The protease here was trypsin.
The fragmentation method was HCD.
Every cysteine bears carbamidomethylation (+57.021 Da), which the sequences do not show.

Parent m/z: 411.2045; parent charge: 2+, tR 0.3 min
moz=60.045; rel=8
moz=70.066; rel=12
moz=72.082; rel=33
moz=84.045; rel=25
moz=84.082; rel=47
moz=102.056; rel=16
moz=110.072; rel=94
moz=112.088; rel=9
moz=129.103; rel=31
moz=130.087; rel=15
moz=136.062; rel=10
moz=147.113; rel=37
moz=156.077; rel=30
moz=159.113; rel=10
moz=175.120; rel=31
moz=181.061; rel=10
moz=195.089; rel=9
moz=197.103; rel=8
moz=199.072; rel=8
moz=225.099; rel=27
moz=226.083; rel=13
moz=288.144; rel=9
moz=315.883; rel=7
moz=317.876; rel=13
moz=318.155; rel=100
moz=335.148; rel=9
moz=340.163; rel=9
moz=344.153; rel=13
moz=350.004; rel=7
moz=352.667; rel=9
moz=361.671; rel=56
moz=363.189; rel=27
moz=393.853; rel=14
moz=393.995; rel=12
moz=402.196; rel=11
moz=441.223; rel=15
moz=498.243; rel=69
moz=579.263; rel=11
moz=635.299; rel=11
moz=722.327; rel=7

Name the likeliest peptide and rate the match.
1) VSHGHER (confidence 99%)

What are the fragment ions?
60.045 (S immonium), 72.082 (V immonium), 84.045 (E-18 immonium), 102.056 (E immonium), 110.072 (H immonium), 112.088 (R-17 immonium), 159.113 (a2), 175.120 (y1), 195.089 (int(HG)), 197.103 (int(SH-28)), 225.099 (int(SH)), 318.155 (y5^2), 352.667 (y6-18^2), 361.671 (y6^2), 402.196 (parent-18^2), 441.223 (y3), 498.243 (y4), 635.299 (y5), 722.327 (y6)

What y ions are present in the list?
y1, y3, y4, y5 and y6.

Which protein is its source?
Elongin-A (ELOA, Q14241), residues 145 to 151.